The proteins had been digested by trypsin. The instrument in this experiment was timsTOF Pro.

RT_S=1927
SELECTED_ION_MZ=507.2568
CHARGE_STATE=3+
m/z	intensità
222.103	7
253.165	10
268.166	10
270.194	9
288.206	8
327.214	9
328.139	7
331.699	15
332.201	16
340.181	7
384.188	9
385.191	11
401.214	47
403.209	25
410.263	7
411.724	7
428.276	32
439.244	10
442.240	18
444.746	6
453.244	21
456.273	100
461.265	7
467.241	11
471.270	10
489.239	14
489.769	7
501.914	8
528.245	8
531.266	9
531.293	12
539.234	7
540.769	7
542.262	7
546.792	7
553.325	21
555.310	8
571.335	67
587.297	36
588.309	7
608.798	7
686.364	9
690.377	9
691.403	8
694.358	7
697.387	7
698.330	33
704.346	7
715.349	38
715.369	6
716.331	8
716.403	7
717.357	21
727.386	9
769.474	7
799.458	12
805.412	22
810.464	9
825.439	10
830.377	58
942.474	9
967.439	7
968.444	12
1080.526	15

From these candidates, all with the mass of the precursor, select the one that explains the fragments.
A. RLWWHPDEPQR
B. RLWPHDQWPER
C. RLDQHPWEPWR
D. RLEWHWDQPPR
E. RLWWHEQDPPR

B, which is RLWPHDQWPER. Matched b and y ions by option: 2 for A, 13 for B, 3 for C, 1 for D and 2 for E.

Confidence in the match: 0.99
What each peak is: 253.165 b2-NH3; 270.194 b2; 384.188 y3-NH3; 401.214 y3; 403.209 b6^2; 428.276 a3; 439.244 b3-NH3; 456.273 b3; 467.241 b7^2; 553.325 b4; 587.297 y4; 608.798 b9^2; 690.377 b5; 698.330 y5-NH3; 715.349 y5; 805.412 b6; 830.377 y6; 967.439 y7